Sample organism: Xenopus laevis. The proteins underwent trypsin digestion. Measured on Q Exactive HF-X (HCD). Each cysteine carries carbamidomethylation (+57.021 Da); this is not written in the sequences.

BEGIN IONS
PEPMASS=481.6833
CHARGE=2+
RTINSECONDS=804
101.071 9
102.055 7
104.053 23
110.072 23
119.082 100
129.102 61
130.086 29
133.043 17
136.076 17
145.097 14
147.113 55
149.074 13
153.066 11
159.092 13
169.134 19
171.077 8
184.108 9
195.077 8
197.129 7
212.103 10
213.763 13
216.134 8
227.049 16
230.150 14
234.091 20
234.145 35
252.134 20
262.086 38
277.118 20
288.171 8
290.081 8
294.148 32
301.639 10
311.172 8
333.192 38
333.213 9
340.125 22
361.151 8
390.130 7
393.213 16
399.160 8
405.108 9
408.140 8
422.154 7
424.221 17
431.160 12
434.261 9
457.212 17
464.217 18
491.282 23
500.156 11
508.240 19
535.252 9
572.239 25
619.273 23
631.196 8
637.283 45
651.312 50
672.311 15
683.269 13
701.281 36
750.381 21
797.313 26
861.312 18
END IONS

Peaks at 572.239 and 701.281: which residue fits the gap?
Difference 129.042, in line with glutamate (E) (residue mass 129.043).

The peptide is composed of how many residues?
7 residues long.

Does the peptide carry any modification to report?
Yes, the peptide has oxidation on M6.

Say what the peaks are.
- 147.113: y1 +K
- 294.148: y2 +M[+15.9949]
- 457.212: y3 +Y
- 572.239: y4 +D
- 701.281: y5 +E
- 861.312: y6 +C
- 431.160: y6²⁺
- 262.086: b2 +TC
- 129.102: y1-H2O
- 130.086: y1-NH3
- 230.150: y2-CH4SO
- 277.118: y2-NH3
- 393.213: y3-CH4SO
- 508.240: y4-CH4SO
- 637.283: y5-CH4SO
- 683.269: y5-H2O
- 797.313: y6-CH4SO
- 399.160: y6-CH4SO²⁺
- 422.154: y6-H2O²⁺
- 234.091: a2
- 390.130: int(EDY-H2O)
- 405.108: int(CED)
- 408.140: int(EDY)
- 102.055: immonium E
- 104.053: immonium M
- 133.043: immonium C(cam)
- 136.076: immonium Y

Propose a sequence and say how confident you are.
1. TCEDYM[+15.9949]K (99%)
Looks chimeric with: NPVCGTVSK (2+, m/z 481.24): b2 212.103, y2 234.145, b3 311.172, y3 333.213, y4 434.261, y5 491.282, y6 651.312, y7 750.381